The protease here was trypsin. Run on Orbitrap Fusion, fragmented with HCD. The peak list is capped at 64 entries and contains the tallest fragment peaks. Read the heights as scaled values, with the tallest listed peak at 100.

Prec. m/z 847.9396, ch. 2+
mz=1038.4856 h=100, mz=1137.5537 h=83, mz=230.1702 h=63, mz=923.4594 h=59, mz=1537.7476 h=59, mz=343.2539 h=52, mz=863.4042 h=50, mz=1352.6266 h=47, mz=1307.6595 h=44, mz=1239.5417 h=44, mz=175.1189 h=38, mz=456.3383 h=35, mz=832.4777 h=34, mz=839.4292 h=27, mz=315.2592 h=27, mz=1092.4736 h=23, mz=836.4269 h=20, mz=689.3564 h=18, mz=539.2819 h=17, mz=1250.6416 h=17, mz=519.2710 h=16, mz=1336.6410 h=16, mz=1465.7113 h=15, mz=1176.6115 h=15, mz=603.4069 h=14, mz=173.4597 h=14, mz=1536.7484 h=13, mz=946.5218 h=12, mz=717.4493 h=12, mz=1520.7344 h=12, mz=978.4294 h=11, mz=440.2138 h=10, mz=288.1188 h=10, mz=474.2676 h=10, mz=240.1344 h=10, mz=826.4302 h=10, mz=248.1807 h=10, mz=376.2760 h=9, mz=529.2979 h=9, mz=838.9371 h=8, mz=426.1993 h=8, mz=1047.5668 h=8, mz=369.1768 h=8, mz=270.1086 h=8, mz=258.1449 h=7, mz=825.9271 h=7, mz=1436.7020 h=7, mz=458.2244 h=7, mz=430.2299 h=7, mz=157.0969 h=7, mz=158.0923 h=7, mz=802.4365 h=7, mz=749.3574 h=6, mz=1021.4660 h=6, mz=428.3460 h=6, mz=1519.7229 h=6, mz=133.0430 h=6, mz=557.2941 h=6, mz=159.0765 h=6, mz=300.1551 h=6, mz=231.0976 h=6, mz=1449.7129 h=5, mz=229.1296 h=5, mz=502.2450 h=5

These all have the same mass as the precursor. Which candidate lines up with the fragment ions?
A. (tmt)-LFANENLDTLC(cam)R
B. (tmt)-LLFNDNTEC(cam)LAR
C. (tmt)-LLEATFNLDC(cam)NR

Answer: B
Ion types: b and y; matched: 4 for A, 18 for B and 6 for C.

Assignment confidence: 99%
Fragment assignments: 133.04 -> imm. C(cam); 158.09 -> y1-17; 175.12 -> y1; 229.13 -> y2-17; 230.17 -> cleaved tag; 231.10 -> internal TE; 315.26 -> a1; 343.25 -> b1; 428.35 -> a2; 456.34 -> b2; 502.25 -> y4-17; 519.27 -> y4; 603.41 -> b3; 717.45 -> b4; 749.36 -> y6; 832.48 -> b5; 838.94 -> parent-18(2+); 839.43 -> parent-17(2+); 863.40 -> y7; 946.52 -> b6; 978.43 -> y8; 1047.57 -> b7; 1092.47 -> y9; 1176.61 -> b8; 1239.54 -> y10; 1336.64 -> b9; 1352.63 -> y11; 1449.71 -> b10